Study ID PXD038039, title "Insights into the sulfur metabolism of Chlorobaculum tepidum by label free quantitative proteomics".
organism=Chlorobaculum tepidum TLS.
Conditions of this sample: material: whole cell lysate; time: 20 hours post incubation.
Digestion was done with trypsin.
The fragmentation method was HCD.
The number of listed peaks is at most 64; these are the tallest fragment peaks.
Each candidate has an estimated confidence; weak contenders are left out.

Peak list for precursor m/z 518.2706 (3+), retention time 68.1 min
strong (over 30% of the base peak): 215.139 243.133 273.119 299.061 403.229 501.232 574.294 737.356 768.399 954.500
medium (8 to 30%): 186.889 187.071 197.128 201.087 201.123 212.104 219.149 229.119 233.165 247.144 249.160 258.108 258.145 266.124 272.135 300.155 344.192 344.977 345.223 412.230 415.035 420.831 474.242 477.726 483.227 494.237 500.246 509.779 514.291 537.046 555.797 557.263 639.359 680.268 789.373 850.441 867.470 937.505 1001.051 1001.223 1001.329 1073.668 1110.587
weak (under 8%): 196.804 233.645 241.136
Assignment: LEAEGVSVEVQHQK
Match confidence: firm, 99%
Modified residues: none
Precursor error: +0.4 ppm
Matched intensity: 29%
Peak labels:
- a2+, 215.139
- b2+, 243.133
- int AEG, 258.108
- y2-NH3+, 258.145
- y3+, 412.230
- int EVQH, 494.237
- y10++, 555.797
- y5+, 639.359
- y6+, 768.399
- y7-NH3+, 850.441
- y7+, 867.470
- y8+, 954.500
- y10+, 1110.587